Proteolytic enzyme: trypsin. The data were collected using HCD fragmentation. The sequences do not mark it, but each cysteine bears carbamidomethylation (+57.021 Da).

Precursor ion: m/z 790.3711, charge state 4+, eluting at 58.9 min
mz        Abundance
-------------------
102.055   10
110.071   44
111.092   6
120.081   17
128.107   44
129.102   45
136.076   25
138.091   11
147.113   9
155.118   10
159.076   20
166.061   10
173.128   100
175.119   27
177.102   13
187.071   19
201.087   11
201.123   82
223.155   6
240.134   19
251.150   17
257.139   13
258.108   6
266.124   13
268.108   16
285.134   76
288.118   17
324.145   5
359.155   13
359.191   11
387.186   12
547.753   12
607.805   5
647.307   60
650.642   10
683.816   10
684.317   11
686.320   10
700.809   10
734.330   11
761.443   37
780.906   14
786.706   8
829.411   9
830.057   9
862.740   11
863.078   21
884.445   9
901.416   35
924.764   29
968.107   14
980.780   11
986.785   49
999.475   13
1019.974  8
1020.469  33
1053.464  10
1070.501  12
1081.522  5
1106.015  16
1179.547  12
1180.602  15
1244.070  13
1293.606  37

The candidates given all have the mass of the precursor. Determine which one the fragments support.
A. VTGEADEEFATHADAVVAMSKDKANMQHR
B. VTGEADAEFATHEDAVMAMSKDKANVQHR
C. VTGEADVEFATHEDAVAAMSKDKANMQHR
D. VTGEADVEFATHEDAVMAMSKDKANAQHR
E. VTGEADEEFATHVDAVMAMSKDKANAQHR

Answer: C
How many b and y ions match? 11 for A, 8 for B, 18 for C, 15 for D and 9 for E.

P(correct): 0.98
Peak identities:
* 173.128 = a2
* 201.123 = b2
* 986.785 = y27+++
* 110.071 = immonium H
* 1293.606 = y23++
* 1020.469 = y28+++
* 924.764 = y25+++
* 175.119 = y1
* 863.078 = y23+++ isotope
* 159.076 = internal TG
* 187.071 = internal GE
* 240.134 = b3-H2O
* 120.081 = immonium F
* 288.118 = internal TGE
* 1106.015 = y20++
* 999.475 = y8
* 359.155 = internal TGEA
* 1244.070 = y22++
* 266.124 = internal QH
* 387.186 = b4
* 1179.547 = y21++
* 1070.501 = y19++
* 862.740 = y23+++
* 201.087 = internal EA
* 359.191 = a4
* 102.055 = immonium E
* 829.411 = y15++
* 884.445 = y7
* 1019.974 = y18++
* 786.706 = y21+++
* 258.108 = internal GEA
* 607.805 = y10++